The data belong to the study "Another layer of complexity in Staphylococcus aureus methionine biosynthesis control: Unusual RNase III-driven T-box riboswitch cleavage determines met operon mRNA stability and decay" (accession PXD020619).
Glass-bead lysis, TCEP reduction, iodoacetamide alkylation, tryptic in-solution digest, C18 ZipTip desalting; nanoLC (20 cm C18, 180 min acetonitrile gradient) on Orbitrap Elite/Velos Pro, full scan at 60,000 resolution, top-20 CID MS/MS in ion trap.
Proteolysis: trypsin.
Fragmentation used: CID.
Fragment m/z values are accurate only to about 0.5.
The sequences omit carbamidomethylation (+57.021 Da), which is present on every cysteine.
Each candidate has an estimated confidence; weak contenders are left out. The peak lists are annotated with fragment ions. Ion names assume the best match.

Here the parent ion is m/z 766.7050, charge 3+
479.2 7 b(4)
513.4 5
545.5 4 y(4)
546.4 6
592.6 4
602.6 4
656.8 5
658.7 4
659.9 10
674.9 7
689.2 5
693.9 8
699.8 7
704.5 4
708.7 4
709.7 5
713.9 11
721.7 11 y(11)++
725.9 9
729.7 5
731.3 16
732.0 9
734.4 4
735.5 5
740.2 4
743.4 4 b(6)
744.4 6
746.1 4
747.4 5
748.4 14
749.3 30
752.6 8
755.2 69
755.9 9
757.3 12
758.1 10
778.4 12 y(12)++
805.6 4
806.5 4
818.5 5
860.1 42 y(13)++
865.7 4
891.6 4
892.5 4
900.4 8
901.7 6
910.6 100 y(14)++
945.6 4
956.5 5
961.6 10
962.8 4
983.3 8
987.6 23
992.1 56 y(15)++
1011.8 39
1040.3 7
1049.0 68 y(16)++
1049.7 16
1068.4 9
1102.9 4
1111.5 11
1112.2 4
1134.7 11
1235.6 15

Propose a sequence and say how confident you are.
SNNYTYNEQYINK(+8.01)LENFK(+8.01) - 99%

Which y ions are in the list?
y4, y11, y12, y13, y14, y15 and y16.